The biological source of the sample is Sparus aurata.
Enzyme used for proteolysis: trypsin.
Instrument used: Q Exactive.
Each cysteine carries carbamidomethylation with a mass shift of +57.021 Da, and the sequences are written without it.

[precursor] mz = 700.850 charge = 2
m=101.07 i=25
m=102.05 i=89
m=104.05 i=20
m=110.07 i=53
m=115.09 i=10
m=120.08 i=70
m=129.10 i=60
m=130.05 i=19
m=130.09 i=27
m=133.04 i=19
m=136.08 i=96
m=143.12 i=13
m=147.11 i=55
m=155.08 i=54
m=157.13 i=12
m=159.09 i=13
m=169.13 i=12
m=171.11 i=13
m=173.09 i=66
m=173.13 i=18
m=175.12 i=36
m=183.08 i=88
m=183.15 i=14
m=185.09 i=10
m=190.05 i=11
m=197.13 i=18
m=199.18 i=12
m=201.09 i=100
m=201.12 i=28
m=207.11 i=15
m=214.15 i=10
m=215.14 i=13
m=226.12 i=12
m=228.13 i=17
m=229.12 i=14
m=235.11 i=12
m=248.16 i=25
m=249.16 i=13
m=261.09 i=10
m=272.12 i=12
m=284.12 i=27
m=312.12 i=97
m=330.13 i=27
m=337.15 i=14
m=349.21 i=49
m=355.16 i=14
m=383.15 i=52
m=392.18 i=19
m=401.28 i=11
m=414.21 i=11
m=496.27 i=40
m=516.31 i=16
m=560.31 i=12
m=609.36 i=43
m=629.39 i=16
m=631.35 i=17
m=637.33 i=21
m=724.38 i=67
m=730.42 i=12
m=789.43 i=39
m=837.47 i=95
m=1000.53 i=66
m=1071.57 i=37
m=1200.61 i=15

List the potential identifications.
1) EAEAYLDLFTTK | high, 99%

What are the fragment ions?
102.05 a1
120.08 immonium F
129.10 y1-H2O
130.09 y1-NH3
136.08 immonium Y
147.11 y1
173.09 a2
183.08 b2-H2O
201.09 b2
201.12 int. LD-CO
207.11 int. AY-CO
229.12 int. LD
235.11 int. AY
248.16 y2
272.12 int. AEA
312.12 b3-H2O
330.13 b3
349.21 y3
383.15 b4-H2O
392.18 int. YLD
496.27 y4
609.36 y5
724.38 y6
837.47 y7
1000.53 y8
1071.57 y9
1200.61 y10

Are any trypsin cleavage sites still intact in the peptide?
Missed cleavages: none.

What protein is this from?
KH domain-containing, RNA-binding, signal transduction-associated protein 1 (KHDRBS1, A0A671TK17), residues 44 to 55.

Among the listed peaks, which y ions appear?
y1, y2, y3, y4, y5, y6, y7, y8, y9 and y10.

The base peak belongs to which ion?
Identity of m/z 201.09: b2 - the first 2 residues (EA), charge 1+.